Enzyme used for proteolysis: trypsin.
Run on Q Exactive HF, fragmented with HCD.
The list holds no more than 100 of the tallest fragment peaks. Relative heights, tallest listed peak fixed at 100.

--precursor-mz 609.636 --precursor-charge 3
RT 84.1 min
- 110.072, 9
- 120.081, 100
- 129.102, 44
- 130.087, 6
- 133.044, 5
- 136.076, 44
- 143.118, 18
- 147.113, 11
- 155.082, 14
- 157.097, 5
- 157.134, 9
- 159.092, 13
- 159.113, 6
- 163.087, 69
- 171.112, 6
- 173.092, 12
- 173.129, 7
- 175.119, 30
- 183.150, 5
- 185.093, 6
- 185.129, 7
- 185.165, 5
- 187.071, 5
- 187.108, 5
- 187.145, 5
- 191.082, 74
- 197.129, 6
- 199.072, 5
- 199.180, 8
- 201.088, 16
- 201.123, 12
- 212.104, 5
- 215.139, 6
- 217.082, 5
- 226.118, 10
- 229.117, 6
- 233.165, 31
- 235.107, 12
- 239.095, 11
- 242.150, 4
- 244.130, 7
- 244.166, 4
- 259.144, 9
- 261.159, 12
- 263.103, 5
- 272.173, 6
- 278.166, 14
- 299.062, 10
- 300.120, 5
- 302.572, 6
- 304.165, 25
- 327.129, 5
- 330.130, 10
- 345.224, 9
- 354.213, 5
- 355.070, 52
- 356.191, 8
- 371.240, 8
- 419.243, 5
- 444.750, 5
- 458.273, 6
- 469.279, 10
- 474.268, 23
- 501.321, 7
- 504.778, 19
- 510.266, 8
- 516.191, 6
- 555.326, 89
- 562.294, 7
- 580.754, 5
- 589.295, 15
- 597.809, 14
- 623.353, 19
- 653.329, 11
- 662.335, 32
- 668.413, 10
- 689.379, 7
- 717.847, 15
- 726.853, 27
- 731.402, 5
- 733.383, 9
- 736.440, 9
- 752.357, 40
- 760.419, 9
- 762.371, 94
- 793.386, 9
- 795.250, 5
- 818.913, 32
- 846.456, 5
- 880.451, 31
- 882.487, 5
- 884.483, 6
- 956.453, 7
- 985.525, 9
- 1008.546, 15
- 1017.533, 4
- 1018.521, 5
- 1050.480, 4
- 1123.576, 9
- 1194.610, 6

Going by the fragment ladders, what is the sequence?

A neutral mass of 1825.886 Da follows from the precursor at m/z 609.636 with charge 3+.

y series from the C-terminal end, starting value H2O + H+ (19.018):
y1 175.119: +156.101 = R
y3 345.224: +170.105 = a gap that may be A + V, or G + L/I (this step gives no order)
y4 474.268: +129.044 = E
y5 589.295: +115.027 = D
y6 752.357: +163.062 = Y
y7 880.451: +128.094 = K
y8 1008.546: +128.095 = K
y9 1123.576: +115.030 = D
y10 1194.610: +71.034 = A
Step from the last y ion to MH+: 632.28 = a stretch of undetermined residues

Series: b; read from: N-terminus; start: a proton (1.007):
b1 191.082: +190.075 = F with the terminal +43.01
b2 304.165: +113.083 = L/I

Between the cleavages of b 304.165 and y 1194.610, by the precursor mass: 329.13 = a stretch of undetermined residues

Together the steps give (carb)-FL(329.13 Da)ADKKYDE(170.105 Da)R, with each open stretch written as its mass. Read L as L or I.

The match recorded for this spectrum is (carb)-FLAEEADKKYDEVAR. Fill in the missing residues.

Gap 329.13 -> AEE (329.122)
Gap 170.105 -> VA (170.106)
Its calculated mass is 1825.885 Da, and the precursor gives 1825.886.

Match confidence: probable, 85%
Fragment matches: immonium F 120.081, y13++ 762.371, b1 191.082, a1 163.087, immonium Y 136.076, y6 752.357, y11++ 662.335, y14++ 818.913, y7 880.451, y1 175.119, y12++ 726.853, b2 304.165, y4 474.268, y8++ 504.778, internal VA-CO 143.118, internal AE 201.088, y8 1008.546, y12-H2O++ 717.847, y5 589.295, y10++ 597.809, internal EV-CO 201.123, internal AE-CO 173.092, y11-H2O++ 653.329, internal AEE 330.130, y3 345.224, y9 1123.576, internal LA-CO 157.134, internal LA 185.129, internal DK 244.130, y9++ 562.294, internal EV 229.117, internal VA 171.112, y10 1194.610, internal AD 187.071